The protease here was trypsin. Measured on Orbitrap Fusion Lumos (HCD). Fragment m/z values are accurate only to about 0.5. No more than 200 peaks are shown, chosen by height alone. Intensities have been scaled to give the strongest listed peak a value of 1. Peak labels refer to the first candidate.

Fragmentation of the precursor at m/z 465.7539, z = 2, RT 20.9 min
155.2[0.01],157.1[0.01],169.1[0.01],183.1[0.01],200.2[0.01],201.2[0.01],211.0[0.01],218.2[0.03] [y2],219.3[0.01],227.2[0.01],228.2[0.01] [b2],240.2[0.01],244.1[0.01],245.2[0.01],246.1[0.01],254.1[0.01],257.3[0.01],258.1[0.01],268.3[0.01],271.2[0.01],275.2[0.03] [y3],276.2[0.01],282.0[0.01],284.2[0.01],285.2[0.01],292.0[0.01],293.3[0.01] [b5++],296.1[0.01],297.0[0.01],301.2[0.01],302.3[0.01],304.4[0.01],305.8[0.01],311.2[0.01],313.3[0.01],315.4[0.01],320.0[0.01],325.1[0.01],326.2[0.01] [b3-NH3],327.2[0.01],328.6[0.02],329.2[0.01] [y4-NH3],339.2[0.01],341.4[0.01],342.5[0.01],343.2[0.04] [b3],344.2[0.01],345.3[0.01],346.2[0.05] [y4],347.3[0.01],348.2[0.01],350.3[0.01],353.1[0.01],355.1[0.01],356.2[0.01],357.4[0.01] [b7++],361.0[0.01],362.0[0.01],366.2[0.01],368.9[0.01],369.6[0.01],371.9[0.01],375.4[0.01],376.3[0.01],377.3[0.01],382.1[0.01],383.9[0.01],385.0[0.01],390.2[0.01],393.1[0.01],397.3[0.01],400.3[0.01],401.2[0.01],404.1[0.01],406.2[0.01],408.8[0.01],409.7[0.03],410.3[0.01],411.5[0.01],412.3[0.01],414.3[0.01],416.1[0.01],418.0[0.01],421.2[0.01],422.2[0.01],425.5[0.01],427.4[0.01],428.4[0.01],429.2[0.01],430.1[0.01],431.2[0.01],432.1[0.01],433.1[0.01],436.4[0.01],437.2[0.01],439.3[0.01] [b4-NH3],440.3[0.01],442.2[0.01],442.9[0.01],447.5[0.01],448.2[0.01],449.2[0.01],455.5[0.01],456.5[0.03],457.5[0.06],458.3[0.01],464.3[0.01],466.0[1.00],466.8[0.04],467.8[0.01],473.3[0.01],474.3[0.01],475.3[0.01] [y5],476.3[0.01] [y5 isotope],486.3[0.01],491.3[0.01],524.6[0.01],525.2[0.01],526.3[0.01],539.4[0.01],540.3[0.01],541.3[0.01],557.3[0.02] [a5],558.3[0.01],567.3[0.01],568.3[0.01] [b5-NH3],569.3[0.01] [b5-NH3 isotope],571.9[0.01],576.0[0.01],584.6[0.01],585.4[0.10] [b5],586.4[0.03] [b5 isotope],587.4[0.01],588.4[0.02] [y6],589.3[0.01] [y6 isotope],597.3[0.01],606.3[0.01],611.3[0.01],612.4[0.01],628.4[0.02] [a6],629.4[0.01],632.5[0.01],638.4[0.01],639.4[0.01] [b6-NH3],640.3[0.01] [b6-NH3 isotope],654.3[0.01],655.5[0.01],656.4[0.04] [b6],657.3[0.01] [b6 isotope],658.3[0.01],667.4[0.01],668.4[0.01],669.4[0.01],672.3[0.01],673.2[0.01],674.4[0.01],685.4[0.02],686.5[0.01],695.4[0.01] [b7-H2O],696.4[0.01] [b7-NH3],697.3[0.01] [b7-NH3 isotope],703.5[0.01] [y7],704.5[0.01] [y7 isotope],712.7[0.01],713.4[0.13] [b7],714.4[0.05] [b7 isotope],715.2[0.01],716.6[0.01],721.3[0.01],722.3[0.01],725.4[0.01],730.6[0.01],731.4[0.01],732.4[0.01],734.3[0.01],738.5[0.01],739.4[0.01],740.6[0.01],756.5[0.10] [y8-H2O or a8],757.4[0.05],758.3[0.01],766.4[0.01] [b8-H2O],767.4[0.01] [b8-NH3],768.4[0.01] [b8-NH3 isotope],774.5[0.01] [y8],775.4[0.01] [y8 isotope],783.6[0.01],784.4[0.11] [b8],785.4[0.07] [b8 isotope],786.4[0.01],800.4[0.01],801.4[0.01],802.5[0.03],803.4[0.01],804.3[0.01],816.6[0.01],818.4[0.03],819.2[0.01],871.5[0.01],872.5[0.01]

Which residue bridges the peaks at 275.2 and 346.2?
A gap of 71.0 fits alanine (A), residue mass 71.0.

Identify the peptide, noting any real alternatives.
{"RADLEAGAK": "almost certain, 99%"}

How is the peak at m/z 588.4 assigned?
m/z 588.4 represents y6, namely the last 6 residues (LEAGAK), charge 1+.

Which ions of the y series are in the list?
y2, y3, y4, y5, y6, y7 and y8.

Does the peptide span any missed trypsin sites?
1 skipped, after R1.